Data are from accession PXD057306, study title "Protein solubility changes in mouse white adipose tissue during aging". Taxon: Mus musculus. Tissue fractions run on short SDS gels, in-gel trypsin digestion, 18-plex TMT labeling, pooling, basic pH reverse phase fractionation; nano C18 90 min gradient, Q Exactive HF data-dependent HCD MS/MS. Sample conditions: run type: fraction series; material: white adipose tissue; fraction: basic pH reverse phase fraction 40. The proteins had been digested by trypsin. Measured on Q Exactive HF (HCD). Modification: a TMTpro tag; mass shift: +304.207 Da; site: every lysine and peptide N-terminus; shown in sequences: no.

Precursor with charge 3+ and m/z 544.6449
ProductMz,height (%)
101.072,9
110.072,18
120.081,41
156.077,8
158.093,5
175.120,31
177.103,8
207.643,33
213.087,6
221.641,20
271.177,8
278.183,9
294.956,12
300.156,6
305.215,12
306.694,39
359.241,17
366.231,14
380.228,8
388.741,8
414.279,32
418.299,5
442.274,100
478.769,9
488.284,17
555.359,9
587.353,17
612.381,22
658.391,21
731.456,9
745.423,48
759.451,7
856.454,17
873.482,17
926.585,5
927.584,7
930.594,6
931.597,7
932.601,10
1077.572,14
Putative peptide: HLGFQSAVEALR, almost certain
PTMs: only the fixed ones
Elemental formula: C67[13C]7H119N19[15N]2O20
Theoretical neutral mass: 1630.9116 Da
Precursor mass error: +0.8 ppm
Intensity explained: 81%
Backbone bonds with an ion: 10 of 11
Species: Mus musculus
Order not fixed by the main ion series: A10-L11
Identified fragments:
101.072 Q immonium
110.072 H immonium
120.081 F immonium
158.093 y1-NH3
175.120 y1
221.641 b1^2
271.177 y2-NH3
278.183 b2^2
300.156 AVE internal
305.215 whole tag
306.694 b3^2
359.241 y3
380.228 b4^2
414.279 a1
442.274 b1
478.769 b6-H2O^2
488.284 y4
555.359 b2
587.353 y5
612.381 b3
658.391 y6
731.456 a4
745.423 y7
759.451 b4
856.454 y8-NH3
873.482 y8
1077.572 y10